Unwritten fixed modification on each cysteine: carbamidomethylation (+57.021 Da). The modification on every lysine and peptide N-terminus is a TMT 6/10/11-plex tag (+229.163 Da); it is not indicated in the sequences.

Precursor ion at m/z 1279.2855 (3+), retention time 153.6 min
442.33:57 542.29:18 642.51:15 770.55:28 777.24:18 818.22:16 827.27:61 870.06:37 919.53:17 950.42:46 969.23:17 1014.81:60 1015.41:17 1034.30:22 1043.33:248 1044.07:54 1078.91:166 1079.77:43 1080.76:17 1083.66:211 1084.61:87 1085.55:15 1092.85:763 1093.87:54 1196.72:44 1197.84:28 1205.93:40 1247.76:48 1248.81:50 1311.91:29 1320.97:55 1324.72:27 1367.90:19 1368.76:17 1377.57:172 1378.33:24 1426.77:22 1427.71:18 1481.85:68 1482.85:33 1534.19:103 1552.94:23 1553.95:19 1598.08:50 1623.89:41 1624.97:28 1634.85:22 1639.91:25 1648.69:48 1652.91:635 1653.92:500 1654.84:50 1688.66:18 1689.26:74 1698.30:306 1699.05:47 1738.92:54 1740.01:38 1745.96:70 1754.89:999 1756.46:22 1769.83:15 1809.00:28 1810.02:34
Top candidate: LHIVEEESVTDAADCEGVPEDDLPTDQTVLPGR (confidence 0.99)
Modifications: only the fixed ones
Calculated monoisotopic mass: 3834.8308 Da
Intensity explained: 59%
Observed mass: 3834.835 Da
Order taken from the database: L1-D11, C15-E16, P19-E20, P24-D26, T28-V29, L30-R33
Assigned peaks: 442.33 (y4), 642.51 (y6), 770.55 (y7), 1083.66 (y10), 1196.72 (y11), 1426.77 (y13), 1652.91 (y15), 1809.00 (y17), 1481.85 (b11), 1552.94 (b12), 1623.89 (b13), 1738.92 (b14), 870.06 (b14^2+), 1014.81 (b16^2+), 1043.33 (b17^2+), 1092.85 (b18^2+), 1205.93 (b20^2+), 1377.57 (b23^2+), 1534.19 (b26^2+), 1598.08 (b27^2+), 1634.85 (y15-18), 1247.76 (b9-18), 1084.61 (y10 isotope), 1197.84 (y11 isotope), 1427.71 (y13 isotope), 1482.85 (b11 isotope), 1553.95 (b12 isotope), 1624.97 (b13 isotope), 1653.92 (y15 isotope), 1740.01 (b14 isotope), 1810.02 (y17 isotope)

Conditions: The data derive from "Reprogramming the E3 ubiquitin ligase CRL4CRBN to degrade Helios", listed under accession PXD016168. The sample under study is from Homo sapiens. The sample: run type: fraction series; strain: Jurkat; material: cells; health: T-cell acute lymphoblastic leukemia cell line; time: 4 hours; tmt channels: vehicle (DMSO) x3, ALV1 1 µM, ALV2 1 µM; fraction: 14. Digestion protease: trypsin. Acquisition details: instrument Orbitrap Fusion Lumos, fragmentation CID. Expect fragment mass errors of up to 0.5 m/z.